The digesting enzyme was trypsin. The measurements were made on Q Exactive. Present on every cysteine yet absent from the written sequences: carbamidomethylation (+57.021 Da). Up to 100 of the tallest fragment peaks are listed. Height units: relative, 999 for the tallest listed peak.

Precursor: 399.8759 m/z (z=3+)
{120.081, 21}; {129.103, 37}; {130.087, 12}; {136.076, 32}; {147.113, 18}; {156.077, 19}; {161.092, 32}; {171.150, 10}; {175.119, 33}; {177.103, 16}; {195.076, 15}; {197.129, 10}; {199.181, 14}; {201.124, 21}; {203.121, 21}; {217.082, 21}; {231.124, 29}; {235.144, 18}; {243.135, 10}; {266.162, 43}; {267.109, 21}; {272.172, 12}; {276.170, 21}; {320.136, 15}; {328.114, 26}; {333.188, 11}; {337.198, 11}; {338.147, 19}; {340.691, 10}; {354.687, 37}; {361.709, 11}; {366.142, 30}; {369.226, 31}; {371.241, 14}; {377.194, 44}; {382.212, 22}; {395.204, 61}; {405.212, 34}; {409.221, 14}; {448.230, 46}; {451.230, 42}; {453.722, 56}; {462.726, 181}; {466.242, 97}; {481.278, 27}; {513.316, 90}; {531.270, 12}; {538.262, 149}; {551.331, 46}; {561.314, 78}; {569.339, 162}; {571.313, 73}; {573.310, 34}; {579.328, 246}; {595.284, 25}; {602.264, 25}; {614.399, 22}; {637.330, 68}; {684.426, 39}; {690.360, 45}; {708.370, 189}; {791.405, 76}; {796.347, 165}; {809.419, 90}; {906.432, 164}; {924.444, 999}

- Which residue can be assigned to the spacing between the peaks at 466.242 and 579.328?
  A difference of 113.086 is observed; it matches leucine or isoleucine (L/I), residue mass 113.084.

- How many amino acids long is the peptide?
  11 residues in total.

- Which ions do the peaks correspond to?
  161.092 is y(2), 217.082 is int. TD, 243.135 is int. IE, 266.162 is b(2), 267.109 is int. HE, 320.136 is int. HEA-H2O, 338.147 is int. HEA, 354.687 is b(6) 2+, 377.194 is b(3)-H2O, 395.204 is b(3), 405.212 is b(7) 2+, 448.230 is b(4)-H2O, 451.230 is int. HEAI, 453.722 is b(8)-H2O 2+, 462.726 is b(8) 2+, 466.242 is b(4), 551.331 is a(5), 561.314 is b(5)-H2O, 579.328 is b(5), 690.360 is b(6)-H2O, 708.370 is b(6), 791.405 is b(7)-H2O, 809.419 is b(7), 906.432 is b(8)-H2O, 924.444 is b(8)

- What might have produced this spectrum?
  KHEAIETDIAA
Confidence: very high

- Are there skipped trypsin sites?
  1 missed, following K1.